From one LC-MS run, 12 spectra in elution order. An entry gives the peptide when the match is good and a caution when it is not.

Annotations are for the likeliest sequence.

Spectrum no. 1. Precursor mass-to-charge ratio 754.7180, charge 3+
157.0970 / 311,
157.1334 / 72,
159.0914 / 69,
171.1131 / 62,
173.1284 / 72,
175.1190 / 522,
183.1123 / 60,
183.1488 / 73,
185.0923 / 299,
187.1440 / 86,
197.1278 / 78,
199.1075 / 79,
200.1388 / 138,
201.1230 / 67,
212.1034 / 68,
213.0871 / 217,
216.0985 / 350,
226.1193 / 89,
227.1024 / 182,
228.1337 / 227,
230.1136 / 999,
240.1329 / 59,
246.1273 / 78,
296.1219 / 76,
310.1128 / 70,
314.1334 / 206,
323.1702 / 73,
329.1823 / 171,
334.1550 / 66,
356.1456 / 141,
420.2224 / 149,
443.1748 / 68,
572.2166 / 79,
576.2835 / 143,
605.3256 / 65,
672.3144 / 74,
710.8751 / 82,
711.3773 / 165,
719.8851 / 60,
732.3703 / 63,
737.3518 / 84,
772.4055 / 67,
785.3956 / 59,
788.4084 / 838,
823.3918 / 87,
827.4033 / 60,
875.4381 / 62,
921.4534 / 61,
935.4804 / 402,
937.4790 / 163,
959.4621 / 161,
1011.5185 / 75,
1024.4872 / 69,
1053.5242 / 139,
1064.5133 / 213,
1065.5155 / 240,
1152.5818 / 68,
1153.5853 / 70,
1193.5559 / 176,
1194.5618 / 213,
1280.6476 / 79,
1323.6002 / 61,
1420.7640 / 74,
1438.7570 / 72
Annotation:
m/z 230.1136: y2 +PN
m/z 823.3918: y8
m/z 200.1388: b2 +AK
m/z 329.1823: b3 +E
m/z 1011.5185: b9
m/z 605.3256: b11(2+) +VV
m/z 1438.7570: b14 +GTA
m/z 719.8851: b14(2+)
m/z 212.1034: y2-18
m/z 213.0871: y2-17
m/z 183.1123: b2-17
m/z 1420.7640: b14-18
m/z 710.8751: b14-18(2+)
m/z 711.3773: b14-17(2+)
m/z 323.1702: PPQ internal
m/z 420.2224: PPPQ internal
Best match: AKEFGLIDHVVGTAPPPQSSPN as its M+1 isotope (about even, 50%); else AKEFGLIDHVVGTAPPPQ(deam)SSPN (less likely, 25%)
A deamidated peptide is hard to tell from a heavier isotope of the unmodified one.

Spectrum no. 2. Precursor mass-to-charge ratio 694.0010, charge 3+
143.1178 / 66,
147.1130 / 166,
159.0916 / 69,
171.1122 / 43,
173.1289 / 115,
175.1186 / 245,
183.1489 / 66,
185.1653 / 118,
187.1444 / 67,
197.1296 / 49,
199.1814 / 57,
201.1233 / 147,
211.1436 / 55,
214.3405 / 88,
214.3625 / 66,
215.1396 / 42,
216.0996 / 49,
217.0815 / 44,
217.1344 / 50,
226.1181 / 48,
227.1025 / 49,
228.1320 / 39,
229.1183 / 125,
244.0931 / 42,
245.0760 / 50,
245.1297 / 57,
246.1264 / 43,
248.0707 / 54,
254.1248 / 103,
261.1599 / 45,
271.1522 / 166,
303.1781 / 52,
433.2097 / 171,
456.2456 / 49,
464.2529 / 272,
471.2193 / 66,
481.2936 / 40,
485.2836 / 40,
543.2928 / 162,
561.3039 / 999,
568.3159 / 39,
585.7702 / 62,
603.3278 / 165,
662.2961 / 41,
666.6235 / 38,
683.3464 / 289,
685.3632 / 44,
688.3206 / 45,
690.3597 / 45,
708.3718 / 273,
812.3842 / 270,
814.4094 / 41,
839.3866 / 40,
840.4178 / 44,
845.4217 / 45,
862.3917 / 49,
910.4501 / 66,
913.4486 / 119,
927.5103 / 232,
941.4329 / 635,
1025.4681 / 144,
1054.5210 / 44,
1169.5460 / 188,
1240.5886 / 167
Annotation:
m/z 147.1130: y1 +K
m/z 464.2529: y4 +PGY
m/z 561.3039: y5 +P
m/z 708.3718: y6 +F
m/z 910.4501: y8 +AM
m/z 1025.4681: y9 +D
m/z 271.1522: b2 +NR
m/z 481.2936: b4 +PL
m/z 568.3159: b5 +S
m/z 683.3464: b6 +D
m/z 812.3842: b7 +E
m/z 941.4329: b8 +E
m/z 471.2193: b8(2+)
m/z 1054.5210: b9 +L
m/z 1169.5460: b10 +D
m/z 1240.5886: b11 +A
m/z 254.1248: b2-17
m/z 173.1289: LS-28 internal
m/z 183.1489: PL-28 internal
m/z 201.1233: LS internal
m/z 211.1436: PL internal
m/z 217.0815: DE-28 internal
m/z 217.1344: FP-28 internal
m/z 229.1183: LD internal
m/z 245.0760: DE internal
m/z 245.1297: FP internal
Best match: NRPLSDEELDAMFPPGYK as its M+1 isotope (almost certain, 99%)
Formula: C92H139N23O30S
Calculated mass: 2077.9779 Da
Bonds covered: 13 of 17
Species: Dreissena polymorpha

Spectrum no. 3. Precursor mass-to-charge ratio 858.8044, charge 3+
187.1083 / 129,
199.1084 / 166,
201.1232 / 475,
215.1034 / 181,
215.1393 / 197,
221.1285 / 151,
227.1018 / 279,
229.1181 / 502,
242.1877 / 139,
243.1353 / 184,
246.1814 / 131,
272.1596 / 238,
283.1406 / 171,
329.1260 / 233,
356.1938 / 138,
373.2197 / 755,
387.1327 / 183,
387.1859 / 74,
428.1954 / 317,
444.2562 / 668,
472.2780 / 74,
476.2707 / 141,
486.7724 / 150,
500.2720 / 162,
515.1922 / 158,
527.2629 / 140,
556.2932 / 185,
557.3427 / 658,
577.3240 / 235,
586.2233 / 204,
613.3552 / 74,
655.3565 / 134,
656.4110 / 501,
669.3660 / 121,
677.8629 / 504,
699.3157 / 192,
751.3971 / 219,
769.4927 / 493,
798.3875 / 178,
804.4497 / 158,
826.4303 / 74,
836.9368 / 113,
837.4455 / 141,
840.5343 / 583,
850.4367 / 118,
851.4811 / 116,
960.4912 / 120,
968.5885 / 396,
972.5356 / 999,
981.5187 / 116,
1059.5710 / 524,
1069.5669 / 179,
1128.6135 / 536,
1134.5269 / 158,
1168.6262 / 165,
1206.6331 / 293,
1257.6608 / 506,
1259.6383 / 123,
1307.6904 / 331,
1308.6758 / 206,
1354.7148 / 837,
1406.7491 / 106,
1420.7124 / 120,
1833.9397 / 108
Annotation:
m/z 246.1814: y2 +VK
m/z 476.2707: y4 +TE
m/z 577.3240: y5 +T
m/z 804.4497: y7 +NI
m/z 972.5356: y9 +PA
m/z 486.7724: y9(2+)
m/z 1059.5710: y10 +S
m/z 1206.6331: y11 +F
m/z 1307.6904: y12 +T
m/z 1406.7491: y13 +V
m/z 981.5187: y18(2+)
m/z 229.1181: b2 +VE
m/z 387.1859: b4 +TG
m/z 500.2720: b5 +I
m/z 613.3552: b6 +L
m/z 1069.5669: b10
m/z 1168.6262: b11 +V
m/z 201.1232: a2
m/z 472.2780: a5
m/z 272.1596: TGI internal
m/z 283.1406: PAN internal
Best match: VETGILK(carb)PGMVVTFSPANITTEVK (more likely than not, 75%)

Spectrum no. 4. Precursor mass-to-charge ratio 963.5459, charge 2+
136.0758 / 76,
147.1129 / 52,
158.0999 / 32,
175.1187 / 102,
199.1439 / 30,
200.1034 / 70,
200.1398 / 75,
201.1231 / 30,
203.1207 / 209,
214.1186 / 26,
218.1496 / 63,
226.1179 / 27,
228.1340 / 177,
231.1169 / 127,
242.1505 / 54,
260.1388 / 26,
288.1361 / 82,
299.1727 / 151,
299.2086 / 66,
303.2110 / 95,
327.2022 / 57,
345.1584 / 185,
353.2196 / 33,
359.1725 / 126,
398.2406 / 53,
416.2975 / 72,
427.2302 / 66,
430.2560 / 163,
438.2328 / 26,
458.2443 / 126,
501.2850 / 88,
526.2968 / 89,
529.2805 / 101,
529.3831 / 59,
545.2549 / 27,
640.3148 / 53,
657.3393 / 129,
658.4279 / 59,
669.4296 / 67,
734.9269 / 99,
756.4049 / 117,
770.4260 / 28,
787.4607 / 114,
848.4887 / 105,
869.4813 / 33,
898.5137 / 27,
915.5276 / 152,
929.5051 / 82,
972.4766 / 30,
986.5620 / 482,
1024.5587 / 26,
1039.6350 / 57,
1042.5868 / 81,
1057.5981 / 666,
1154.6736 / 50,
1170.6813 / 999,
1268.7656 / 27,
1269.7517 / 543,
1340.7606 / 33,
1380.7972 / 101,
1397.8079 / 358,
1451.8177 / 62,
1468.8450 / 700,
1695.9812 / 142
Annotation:
m/z 147.1129: y1 +K
m/z 218.1496: y2 +A
m/z 669.4296: y7
m/z 1039.6350: y10 +IKE
m/z 1154.6736: y11 +D
m/z 545.2549: b5
m/z 200.1398: y2-18
m/z 201.1231: y2-17
m/z 299.2086: y3-18
Best match: TDIQSLLDIKEPVVGVAK as its M+1 isotope (less likely, 25%)

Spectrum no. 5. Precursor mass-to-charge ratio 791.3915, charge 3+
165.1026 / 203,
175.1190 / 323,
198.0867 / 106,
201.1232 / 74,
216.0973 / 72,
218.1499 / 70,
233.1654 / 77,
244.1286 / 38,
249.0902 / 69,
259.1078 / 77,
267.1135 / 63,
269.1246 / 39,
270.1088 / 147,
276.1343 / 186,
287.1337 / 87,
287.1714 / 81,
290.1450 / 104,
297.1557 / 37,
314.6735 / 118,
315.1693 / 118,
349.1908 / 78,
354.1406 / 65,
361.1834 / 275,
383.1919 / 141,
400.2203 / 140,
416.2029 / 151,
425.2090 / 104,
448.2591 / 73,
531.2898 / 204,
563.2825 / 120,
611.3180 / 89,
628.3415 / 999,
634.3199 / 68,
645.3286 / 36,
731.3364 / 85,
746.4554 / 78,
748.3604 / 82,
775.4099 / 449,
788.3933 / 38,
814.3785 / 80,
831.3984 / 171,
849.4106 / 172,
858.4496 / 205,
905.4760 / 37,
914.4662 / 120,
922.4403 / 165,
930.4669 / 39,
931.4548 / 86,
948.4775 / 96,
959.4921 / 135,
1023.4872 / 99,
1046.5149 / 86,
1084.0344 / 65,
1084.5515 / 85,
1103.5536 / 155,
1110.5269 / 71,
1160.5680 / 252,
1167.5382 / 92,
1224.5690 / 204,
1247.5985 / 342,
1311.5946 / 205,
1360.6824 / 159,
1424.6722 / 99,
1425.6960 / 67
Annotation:
m/z 175.1190: y1 +R
m/z 290.1450: y2 +D
m/z 361.1834: y3 +A
m/z 531.2898: y5 +GI
m/z 628.3415: y6 +P
m/z 314.6735: y6(2+)
m/z 775.4099: y7 +F
m/z 922.4403: y8 +M(ox)
m/z 1023.4872: y9 +T
m/z 1110.5269: y10 +S
m/z 1167.5382: y11 +G
m/z 1224.5690: y12 +G
m/z 1311.5946: y13 +S
m/z 1424.6722: y14 +L
m/z 287.1337: b2 +(carb)-KD
m/z 400.2203: b3 +L
m/z 563.2825: b4 +Y
m/z 634.3199: b5 +A
m/z 748.3604: b6 +N
m/z 849.4106: b7 +T
m/z 425.2090: b7(2+)
m/z 948.4775: b8 +V
m/z 611.3180: y6-17
m/z 858.4496: y8-64
m/z 959.4921: y9-64
m/z 1103.5536: y11-64
m/z 1160.5680: y12-64
m/z 1247.5985: y13-64
m/z 1360.6824: y14-64
m/z 269.1246: b2-18
m/z 270.1088: b2-17
m/z 383.1919: b3-17
m/z 731.3364: b6-17
m/z 831.3984: b7-18
m/z 416.2029: b7-18(2+)
m/z 930.4669: b8-18
m/z 931.4548: b8-17
m/z 198.0867: NT-18 internal
m/z 201.1232: TV internal
m/z 216.0973: NT internal
m/z 249.0902: TM(ox) internal
Best match: (carb)-KDLYANTVLSGGSTM(ox)FPGIADR (more likely than not, 75%); else K(carb)DLYANTVLSGGSTM(ox)FPGIADR (less likely, 15%)
The peaks do not settle the modification site.

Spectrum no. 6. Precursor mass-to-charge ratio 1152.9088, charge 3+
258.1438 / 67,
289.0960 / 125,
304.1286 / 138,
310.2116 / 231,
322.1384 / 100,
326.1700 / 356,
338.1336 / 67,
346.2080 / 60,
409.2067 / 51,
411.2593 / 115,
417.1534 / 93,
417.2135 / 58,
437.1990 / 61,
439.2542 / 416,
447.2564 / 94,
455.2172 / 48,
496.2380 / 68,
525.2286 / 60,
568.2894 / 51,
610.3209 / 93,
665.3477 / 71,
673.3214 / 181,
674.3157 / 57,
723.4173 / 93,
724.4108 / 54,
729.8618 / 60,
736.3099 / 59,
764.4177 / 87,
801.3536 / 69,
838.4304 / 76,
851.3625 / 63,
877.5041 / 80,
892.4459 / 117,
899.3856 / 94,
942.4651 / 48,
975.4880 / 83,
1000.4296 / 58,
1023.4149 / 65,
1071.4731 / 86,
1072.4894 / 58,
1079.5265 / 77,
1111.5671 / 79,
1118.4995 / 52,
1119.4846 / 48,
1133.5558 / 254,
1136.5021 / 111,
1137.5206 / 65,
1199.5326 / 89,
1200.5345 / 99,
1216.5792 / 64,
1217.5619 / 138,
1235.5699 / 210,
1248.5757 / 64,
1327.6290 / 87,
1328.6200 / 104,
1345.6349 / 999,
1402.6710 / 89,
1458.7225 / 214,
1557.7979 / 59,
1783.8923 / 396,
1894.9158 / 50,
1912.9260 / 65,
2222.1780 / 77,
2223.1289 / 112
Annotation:
m/z 346.2080: y3 +AQK
m/z 447.2564: y4 +T
m/z 610.3209: y5 +Y
m/z 838.4304: y7 +DL
m/z 975.4880: y8 +H
m/z 1133.5558: y10 +GT
m/z 1248.5757: y11 +D
m/z 1345.6349: y12 +P
m/z 673.3214: y12(2+)
m/z 1458.7225: y13 +L
m/z 729.8618: y13(2+)
m/z 1557.7979: y14 +V
m/z 1783.8923: y16 +PE
m/z 892.4459: y16(2+)
m/z 1912.9260: y17 +E
m/z 1111.5671: y20(2+) +PIV
m/z 322.1384: b3 +YAS
m/z 851.3625: b7
m/z 1023.4149: b9 +N(deam)G
m/z 1136.5021: b10 +L
m/z 1235.5699: b11 +V
m/z 258.1438: y2-17
m/z 1327.6290: y12-18
m/z 1328.6200: y12-17
m/z 1894.9158: y17-18
m/z 304.1286: b3-18
m/z 417.2135: b4-18
m/z 1118.4995: b10-18
m/z 1119.4846: b10-17
m/z 1217.5619: b11-18
m/z 289.0960: C(cam)Q internal
m/z 310.2116: LVP internal
m/z 326.1700: VEP internal
m/z 417.1534: C(cam)QQ internal
m/z 439.2542: PIVE internal
m/z 665.3477: PIVEPE internal
Best match: YASIC(cam)QQN(deam)GLVPIVEPEVLPDGTHDLYTAQK (highly likely, 90%)
Formula: C153H238N38O51S
Calculated mass: 3455.6919 Da
Bonds covered: 17 of 30
Species: Dreissena polymorpha

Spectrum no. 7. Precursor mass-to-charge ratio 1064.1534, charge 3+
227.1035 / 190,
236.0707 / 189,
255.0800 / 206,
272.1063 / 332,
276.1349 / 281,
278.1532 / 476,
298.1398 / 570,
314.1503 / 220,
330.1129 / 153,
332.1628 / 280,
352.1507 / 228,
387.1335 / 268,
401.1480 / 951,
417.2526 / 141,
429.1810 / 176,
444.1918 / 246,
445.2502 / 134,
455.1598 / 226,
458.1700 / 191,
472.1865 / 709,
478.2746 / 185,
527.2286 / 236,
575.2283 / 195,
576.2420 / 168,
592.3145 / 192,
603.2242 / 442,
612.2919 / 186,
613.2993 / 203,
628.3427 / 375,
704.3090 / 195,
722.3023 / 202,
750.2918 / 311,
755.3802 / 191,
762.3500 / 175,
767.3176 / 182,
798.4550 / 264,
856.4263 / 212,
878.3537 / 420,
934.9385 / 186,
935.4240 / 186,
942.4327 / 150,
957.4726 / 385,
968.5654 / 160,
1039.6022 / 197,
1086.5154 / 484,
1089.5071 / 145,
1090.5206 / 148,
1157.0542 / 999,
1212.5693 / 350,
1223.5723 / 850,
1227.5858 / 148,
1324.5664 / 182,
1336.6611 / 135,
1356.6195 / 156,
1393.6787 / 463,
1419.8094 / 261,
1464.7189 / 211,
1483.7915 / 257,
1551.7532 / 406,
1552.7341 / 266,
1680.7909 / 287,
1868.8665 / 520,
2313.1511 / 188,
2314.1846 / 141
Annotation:
m/z 278.1532: y2 +MK
m/z 478.2746: y4 +SI
m/z 592.3145: y5 +N
m/z 755.3802: y6 +Y
m/z 856.4263: y7 +T
m/z 957.4726: y8 +T
m/z 1086.5154: y9 +E
m/z 1223.5723: y10 +H
m/z 612.2919: y10(2+)
m/z 1336.6611: y11 +I
m/z 1393.6787: y12 +G
m/z 1464.7189: y13 +A
m/z 1551.7532: y14 +S
m/z 1680.7909: y15 +E
m/z 1868.8665: y17 +GM
m/z 934.9385: y17(2+)
m/z 1157.0542: y21(2+)
m/z 272.1063: b2 +C(pam)P
m/z 401.1480: b3 +E
m/z 472.1865: b4 +A
m/z 603.2242: b5 +M
m/z 750.2918: b6 +F
m/z 878.3537: b7 +Q
m/z 1212.5693: y22-17(2+)
m/z 444.1918: a4
m/z 575.2283: a5
m/z 722.3023: a6
m/z 227.1035: PE internal
m/z 276.1349: FQ internal
m/z 298.1398: PEA internal
m/z 314.1503: PSF-18 internal
m/z 332.1628: PSF internal
m/z 429.1810: PEAM internal
m/z 704.3090: PEAMFQ internal
Best match: C(pam)PEAMFQPSFLGMESAGIHETTYNSIMK (more likely than not, 75%)

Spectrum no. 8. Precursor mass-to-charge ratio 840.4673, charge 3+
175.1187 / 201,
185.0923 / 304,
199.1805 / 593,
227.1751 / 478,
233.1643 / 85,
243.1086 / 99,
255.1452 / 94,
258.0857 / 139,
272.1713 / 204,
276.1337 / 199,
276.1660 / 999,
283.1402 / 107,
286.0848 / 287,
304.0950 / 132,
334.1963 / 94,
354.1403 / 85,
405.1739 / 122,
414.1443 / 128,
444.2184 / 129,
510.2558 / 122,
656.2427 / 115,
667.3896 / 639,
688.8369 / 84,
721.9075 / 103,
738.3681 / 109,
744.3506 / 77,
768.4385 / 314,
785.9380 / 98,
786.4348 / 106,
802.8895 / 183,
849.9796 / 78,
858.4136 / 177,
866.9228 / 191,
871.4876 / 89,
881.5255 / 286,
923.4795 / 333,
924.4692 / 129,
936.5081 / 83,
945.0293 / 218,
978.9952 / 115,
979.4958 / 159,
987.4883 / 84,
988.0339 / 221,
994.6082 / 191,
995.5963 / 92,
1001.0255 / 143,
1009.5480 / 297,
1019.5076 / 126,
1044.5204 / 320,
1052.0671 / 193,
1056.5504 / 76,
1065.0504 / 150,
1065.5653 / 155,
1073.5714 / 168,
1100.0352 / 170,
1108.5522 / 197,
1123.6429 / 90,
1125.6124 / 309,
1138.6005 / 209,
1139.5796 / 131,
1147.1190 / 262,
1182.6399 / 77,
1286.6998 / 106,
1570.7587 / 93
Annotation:
m/z 175.1187: y1 +R
m/z 272.1713: y2 +P
m/z 667.3896: y6
m/z 334.1963: y6(2+)
m/z 768.4385: y7 +T
m/z 881.5255: y8 +L
m/z 994.6082: y9 +I
m/z 1123.6429: y10 +E
m/z 1286.6998: y11 +Y
m/z 721.9075: y12(2+) +R
m/z 785.9380: y13(2+) +Q
m/z 871.4876: y14(2+) +K(carb)
m/z 945.0293: y15(2+) +F
m/z 1009.5480: y16(2+) +E
m/z 1073.5714: y17(2+) +Q
m/z 1147.1190: y18(2+) +F
m/z 227.1751: b2 +IL
m/z 255.1452: y2-17
m/z 936.5081: y15-17(2+)
m/z 1001.0255: y16-17(2+)
m/z 1065.0504: y17-17(2+)
m/z 1138.6005: y18-17(2+)
m/z 199.1805: a2
m/z 276.1337: FQ internal
m/z 283.1402: PNA internal
m/z 405.1739: FQE internal
m/z 786.4348: y13(2+) M+1
Best match: ILFQEFK(carb)QRYEILTPNAIPR (highly likely, 90%)
Formula: C117H183N31O31
Calculated mass: 2518.3696 Da
Bonds covered: 15 of 19
Species: Dreissena polymorpha

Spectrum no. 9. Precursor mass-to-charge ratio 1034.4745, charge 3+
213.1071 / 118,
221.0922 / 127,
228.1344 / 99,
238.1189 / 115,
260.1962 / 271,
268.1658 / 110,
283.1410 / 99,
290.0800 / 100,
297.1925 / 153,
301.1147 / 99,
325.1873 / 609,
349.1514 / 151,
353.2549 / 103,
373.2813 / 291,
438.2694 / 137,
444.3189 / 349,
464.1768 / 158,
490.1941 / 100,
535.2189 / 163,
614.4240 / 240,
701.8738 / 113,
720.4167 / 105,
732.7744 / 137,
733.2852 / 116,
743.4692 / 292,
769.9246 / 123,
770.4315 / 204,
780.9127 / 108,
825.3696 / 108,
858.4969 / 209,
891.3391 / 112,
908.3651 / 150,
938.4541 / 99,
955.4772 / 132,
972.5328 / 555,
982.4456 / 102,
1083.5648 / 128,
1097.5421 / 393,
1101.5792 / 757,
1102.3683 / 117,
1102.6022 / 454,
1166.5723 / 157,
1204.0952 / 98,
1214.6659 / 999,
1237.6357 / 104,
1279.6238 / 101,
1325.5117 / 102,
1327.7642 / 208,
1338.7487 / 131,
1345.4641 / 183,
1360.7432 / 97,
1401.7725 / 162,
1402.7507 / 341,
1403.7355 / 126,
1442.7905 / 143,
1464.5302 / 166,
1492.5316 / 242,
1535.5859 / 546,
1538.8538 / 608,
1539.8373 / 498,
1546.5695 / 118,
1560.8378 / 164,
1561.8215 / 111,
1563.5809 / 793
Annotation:
m/z 260.1962: y2 +LK
m/z 373.2813: y3 +L
m/z 444.3189: y4 +A
m/z 614.4240: y6 +GL
m/z 743.4692: y7 +E
m/z 858.4969: y8 +D
m/z 972.5328: y9 +N
m/z 1101.5792: y10 +E
m/z 1214.6659: y11 +L
m/z 1327.7642: y12 +I
m/z 1538.8538: y14 +PN
m/z 769.9246: y14(2+)
m/z 1097.5421: y21(2+)
m/z 1204.0952: y23(2+) +NV
m/z 221.0922: b2 +YG
m/z 349.1514: b3 +Q
m/z 464.1768: b4 +D
m/z 535.2189: b5 +A
m/z 908.3651: b8 +C(cam)NV
m/z 1345.4641: b13
m/z 1492.5316: b14 +F
m/z 1563.5809: b15 +A
m/z 1083.5648: y10-18
m/z 891.3391: b8-17
m/z 1546.5695: b15-17
m/z 1535.5859: a15
m/z 228.1344: NI internal
m/z 283.1410: APN internal
m/z 301.1147: GQD internal
m/z 325.1873: PNI internal
m/z 438.2694: PNIL internal
m/z 770.4315: y14(2+) M+1
Best match: YGQDAC(cam)NVGDEGGFAPNILENDEGLALLK with a sodium ion in place of a proton (+21.982 Da) (unlocalised) (highly likely, 90%)
Species: Dreissena polymorpha

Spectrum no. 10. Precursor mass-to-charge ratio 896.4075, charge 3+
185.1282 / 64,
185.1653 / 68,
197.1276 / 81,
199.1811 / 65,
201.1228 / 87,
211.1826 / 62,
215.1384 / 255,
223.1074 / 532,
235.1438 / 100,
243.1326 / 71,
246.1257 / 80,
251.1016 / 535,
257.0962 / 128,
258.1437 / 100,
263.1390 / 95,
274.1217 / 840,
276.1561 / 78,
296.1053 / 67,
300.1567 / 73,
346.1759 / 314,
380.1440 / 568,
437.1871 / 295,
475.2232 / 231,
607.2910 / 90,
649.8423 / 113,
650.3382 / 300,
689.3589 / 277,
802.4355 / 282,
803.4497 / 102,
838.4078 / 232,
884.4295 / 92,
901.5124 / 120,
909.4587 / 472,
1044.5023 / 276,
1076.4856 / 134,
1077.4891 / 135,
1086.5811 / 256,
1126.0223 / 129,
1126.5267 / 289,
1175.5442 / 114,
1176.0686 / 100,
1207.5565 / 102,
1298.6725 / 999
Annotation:
m/z 276.1561: y2 +EK
m/z 650.3382: y6
m/z 838.4078: y8 +ST
m/z 909.4587: y9 +A
m/z 1076.4856: y19(2+)
m/z 1126.0223: y20(2+) +V
m/z 1207.5565: y21(2+) +Y
m/z 274.1217: b2 +LC(cam)
m/z 437.1871: b3 +Y
m/z 607.2910: b5 +VA
m/z 258.1437: y2-18
m/z 246.1257: a2
m/z 1126.5267: y20(2+) M+1
Best match: LC(cam)YVALDFEQEMQIASTSSSLEK and a potassium ion in place of a proton (+37.956 Da), position not fixed by the fragments (about even, 40%)

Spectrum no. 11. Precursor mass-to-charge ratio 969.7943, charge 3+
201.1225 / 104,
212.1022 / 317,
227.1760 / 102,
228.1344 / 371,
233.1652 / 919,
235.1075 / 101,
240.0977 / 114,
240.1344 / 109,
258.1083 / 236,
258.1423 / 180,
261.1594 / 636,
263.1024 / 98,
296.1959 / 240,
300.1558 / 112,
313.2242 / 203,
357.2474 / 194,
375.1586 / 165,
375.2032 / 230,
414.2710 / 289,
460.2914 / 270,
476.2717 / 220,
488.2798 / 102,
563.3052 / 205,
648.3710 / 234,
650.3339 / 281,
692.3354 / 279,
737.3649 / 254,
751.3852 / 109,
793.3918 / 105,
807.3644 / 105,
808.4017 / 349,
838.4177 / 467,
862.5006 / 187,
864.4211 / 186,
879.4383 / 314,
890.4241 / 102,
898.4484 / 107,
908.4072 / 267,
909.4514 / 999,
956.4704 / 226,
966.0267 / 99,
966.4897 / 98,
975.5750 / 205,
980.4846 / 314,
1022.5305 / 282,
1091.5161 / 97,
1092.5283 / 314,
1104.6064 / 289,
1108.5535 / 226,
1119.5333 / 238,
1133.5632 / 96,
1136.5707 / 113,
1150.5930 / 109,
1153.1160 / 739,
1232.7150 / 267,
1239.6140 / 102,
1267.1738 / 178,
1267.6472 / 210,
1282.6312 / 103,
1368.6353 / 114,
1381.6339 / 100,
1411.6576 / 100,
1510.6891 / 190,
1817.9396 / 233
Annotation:
m/z 476.2717: y4
m/z 563.3052: y5 +S
m/z 650.3339: y6 +S
m/z 751.3852: y7 +T
m/z 838.4177: y8 +S
m/z 909.4514: y9 +A
m/z 1022.5305: y10 +I
m/z 1282.6312: y12 +MQ(deam)
m/z 1411.6576: y13 +E
m/z 908.4072: y16(2+) +FEQ
m/z 258.1423: b2 +EK
m/z 793.3918: b6
m/z 864.4211: b7 +A
m/z 1092.5283: b9 +LD
m/z 1239.6140: b10 +F
m/z 1368.6353: b11 +E
m/z 1133.5632: y11-18
m/z 240.1344: b2-18
m/z 300.1558: ALD internal
Best match: EKLC(cam)YVALDFEQEMQ(deam)IASTSSSLEK (about even, 50%); else EKLC(cam)YVALDFEQ(deam)EMQIASTSSSLEK (less likely, 20%); else EKLC(cam)YVALDFEQEMQIASTSSSLEK as its M+1 isotope (less likely, 10%)
Species: Dreissena polymorpha

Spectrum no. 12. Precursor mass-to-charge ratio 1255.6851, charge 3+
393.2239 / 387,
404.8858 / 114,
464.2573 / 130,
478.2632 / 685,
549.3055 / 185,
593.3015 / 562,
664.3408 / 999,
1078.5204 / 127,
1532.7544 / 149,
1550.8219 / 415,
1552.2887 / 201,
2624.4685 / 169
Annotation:
m/z 478.2632: y4
m/z 549.3055: y5 +A
m/z 1550.8219: y28(2+)
m/z 393.2239: b4
m/z 464.2573: b5 +A
m/z 593.3015: b6 +E
m/z 664.3408: b7 +A
m/z 1532.7544: b15-18
Best match: AAIHAEAPPFVEMSVQQEVLETGIKVVDLLAPYAK as its M+1 isotope (about even, 60%)

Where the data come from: The sample was taken from Dreissena polymorpha. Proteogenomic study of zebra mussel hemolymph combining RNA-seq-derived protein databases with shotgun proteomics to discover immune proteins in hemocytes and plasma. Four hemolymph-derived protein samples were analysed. Protease: trypsin. Instrument = Q Exactive.